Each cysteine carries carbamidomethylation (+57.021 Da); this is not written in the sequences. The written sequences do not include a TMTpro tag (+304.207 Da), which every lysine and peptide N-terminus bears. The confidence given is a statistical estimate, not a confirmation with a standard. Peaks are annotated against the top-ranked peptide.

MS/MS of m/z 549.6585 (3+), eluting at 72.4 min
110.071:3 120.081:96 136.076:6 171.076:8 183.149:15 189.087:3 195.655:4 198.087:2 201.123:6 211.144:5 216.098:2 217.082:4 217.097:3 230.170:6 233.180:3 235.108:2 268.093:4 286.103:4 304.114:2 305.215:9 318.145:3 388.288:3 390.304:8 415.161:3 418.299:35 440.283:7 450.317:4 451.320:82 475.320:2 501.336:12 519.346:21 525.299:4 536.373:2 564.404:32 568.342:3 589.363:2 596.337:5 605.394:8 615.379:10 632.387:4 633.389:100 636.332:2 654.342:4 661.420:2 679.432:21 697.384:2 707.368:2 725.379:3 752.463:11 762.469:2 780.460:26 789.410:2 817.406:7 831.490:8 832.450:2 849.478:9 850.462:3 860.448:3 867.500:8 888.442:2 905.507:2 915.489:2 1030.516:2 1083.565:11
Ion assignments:
mz,ion
451.32,y1 +K
564.40,y2 +I
679.43,y3 +D
418.30,b1 +I
519.35,b2 +T
633.39,b3 +N
780.46,b4 +F
1083.57,b7 +STD
661.42,y3-H2O
762.47,y4-H2O
501.34,b2-H2O
615.38,b3-H2O
849.48,b5-H2O
850.46,b5-NH3
390.30,a1
605.39,a3
752.46,a4
171.08,ST-H2O internal
189.09,ST internal
198.09,TN-H2O internal
216.10,TN internal
217.08,TD internal
217.10,FS-H2O internal
235.11,FS internal
286.10,STD-H2O internal
304.11,STD internal
120.08,Imm-F
305.22,whole tag
What it could be:
1) ITNFSTDIK, probability 99%
Modified residues: only the fixed ones | Formula: C62[13C]14H125N13[15N]4O22 | Calculated mass: 1645.9536 Da | Error: +0.0 ppm | Intensity explained: 78% | Precursor neutral mass: 1645.954 Da | Residues whose order the peaks leave open: S5-T6

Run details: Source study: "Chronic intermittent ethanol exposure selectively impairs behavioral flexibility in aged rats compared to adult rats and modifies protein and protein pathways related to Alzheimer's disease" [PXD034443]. The sample analysed here came from Rattus norvegicus. Digestion: trypsin. What were the spectra measured on? Q Exactive HF.